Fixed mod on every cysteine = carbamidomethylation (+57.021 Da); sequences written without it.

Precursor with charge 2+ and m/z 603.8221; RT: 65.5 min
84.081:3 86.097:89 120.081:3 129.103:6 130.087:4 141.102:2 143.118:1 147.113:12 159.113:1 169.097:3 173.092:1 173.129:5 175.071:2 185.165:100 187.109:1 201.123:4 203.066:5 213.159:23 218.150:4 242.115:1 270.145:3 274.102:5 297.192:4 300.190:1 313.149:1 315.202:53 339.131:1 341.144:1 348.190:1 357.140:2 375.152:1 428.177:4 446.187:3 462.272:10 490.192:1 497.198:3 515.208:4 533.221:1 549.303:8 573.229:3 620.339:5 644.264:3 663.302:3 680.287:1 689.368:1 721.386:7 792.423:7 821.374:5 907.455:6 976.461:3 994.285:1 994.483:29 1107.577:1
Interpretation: VISDATASFPAK (confident, 99%)
Calculated monoisotopic mass: 1205.6292 Da
Precursor mass error: +0.4 ppm
Matched intensity: 88%
Backbone bonds with an ion: 11 of 11
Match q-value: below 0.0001
Protein's organism: Glycine max
Precursor neutral mass: 1205.630 Da
Order not shown by the fragments: none
Ions assigned: 147.113 is y1 +K, 218.150 is y2 +A, 315.202 is y3 +P, 462.272 is y4 +F, 549.303 is y5 +S, 620.339 is y6 +A, 721.386 is y7 +T, 792.423 is y8 +A, 907.455 is y9 +D, 994.483 is y10 +S, 1107.577 is y11 +I, 213.159 is b2 +VI, 300.190 is b3 +S, 129.103 is y1-H2O, 130.087 is y1-NH3, 201.123 is y2-NH3, 297.192 is y3-H2O, 185.165 is a2, 141.102 is internal-PA-CO, 169.097 is internal-PA, 173.092 is internal-AT, 175.071 is internal-SD-CO, 203.066 is internal-SD, 274.102 is internal-SDA, 375.152 is internal-SDAT, 84.081 is immonium K-NH3, 86.097 is immonium L/I, 120.081 is immonium F

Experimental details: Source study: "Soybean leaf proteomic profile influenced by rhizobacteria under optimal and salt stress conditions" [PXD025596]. Organism: Glycine max. Recorded for this sample: material: leaf; setting: growth chamber, vermiculite; time: 28 days after planting. Digested with trypsin. Instrument | Q Exactive HF.